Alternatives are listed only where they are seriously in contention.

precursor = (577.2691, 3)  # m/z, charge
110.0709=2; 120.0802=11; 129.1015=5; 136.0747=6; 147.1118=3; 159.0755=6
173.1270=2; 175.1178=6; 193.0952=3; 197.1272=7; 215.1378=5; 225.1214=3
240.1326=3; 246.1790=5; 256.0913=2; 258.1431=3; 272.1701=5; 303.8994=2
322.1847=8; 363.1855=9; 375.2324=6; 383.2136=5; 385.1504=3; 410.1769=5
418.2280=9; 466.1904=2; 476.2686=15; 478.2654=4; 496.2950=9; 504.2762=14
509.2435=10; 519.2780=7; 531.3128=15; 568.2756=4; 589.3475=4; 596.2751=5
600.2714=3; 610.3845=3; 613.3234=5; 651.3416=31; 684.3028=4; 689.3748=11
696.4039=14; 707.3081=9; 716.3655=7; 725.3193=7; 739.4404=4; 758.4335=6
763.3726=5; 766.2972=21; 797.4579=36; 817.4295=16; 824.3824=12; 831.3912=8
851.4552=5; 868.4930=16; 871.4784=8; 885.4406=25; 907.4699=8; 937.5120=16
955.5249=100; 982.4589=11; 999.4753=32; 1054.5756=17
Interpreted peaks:
m/z 120.0802: imm(F)
m/z 129.1015: y1-H2O
m/z 136.0747: imm(Y)
m/z 147.1118: y1
m/z 258.1431: y2-H2O
m/z 363.1855: y3
m/z 476.2686: y4
m/z 689.3748: y6
m/z 766.2972: b7
m/z 817.4295: y8
Top candidate: APM[Oxidation]GTYEFGANVISEK (confidence 90%)
PTMs: oxidation on M3 | Theoretical neutral mass: 1728.8029 Da | Intensity explained: 15% | Bonds covered: 6 of 15 | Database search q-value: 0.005 | From protein: Mitochondrial import receptor subunit TOM40 (PPAR00522_LOCUS12529, A0A7S0V429) | Measured neutral mass: 1728.785 Da | Order not shown by the fragments: A1-E7, G9-A10, N11-V12, S14-E15

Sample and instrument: The sample originates from Polytomella sp. SAG 198.80. Recorded for this sample: strain: SAG 198.80; material: cells; medium: HAP medium with acetate (1 gC/L); time: exponential growth phase. Digestion protease: trypsin. Instrument | Q Exactive HF.